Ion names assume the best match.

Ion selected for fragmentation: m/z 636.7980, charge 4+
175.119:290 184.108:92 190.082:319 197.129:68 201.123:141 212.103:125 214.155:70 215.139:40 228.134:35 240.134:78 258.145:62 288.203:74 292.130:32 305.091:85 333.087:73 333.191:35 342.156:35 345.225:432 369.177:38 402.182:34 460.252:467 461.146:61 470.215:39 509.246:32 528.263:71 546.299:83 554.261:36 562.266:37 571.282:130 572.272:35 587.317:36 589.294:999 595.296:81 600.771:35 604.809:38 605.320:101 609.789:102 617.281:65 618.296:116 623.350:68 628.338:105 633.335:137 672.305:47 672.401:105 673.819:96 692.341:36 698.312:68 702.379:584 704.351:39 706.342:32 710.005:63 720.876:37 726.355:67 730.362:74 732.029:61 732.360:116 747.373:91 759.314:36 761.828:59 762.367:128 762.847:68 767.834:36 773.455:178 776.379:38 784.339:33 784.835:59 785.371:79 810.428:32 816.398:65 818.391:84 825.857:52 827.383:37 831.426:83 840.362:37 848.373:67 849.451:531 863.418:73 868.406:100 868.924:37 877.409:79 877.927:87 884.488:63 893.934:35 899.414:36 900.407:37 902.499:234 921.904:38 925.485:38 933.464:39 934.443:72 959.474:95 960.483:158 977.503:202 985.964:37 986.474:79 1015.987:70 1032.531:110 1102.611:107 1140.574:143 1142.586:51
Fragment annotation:
y1 175.119
y3 345.225
y4 460.252
y5 589.294
y6 702.379
y7 849.451
y8 977.503
y9 1140.574
b2 333.087
b3 461.146
b6 759.314
b8(3+) 342.156
b12(2+) 784.339
b13(2+) 848.373
b14(2+) 921.904
y5-H2O 571.282
y5-NH3 572.272
y8-NH3 960.483
y13-NH3(2+) 816.398
a2 305.091
internal LN 228.134
internal QY 292.130
internal C[Carbamidomethyl]QL 402.182
internal KDHQ 509.246
b12(2+) iso1 784.835
Top hit: [Carbamidomethyl]-DC[Carbamidomethyl]QLNAHKDHQYQFLEDAVR
Confidence: likely
Other contenders: D[Carbamidomethyl]C[Carbamidomethyl]QLNAHKDHQYQFLEDAVR [long shot]
Protein: Transcription intermediary factor 1-beta (TRIM28, Q13263)
Residues: 231-250

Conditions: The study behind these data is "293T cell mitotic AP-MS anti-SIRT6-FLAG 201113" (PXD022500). Taxonomy: Homo sapiens. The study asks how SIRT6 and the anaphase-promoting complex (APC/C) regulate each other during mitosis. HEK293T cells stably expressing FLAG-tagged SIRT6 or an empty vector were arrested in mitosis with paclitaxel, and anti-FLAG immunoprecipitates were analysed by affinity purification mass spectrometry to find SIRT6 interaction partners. The peptides result from digestion with trypsin. MS2 spectra: HCD, acquired on Q Exactive HF.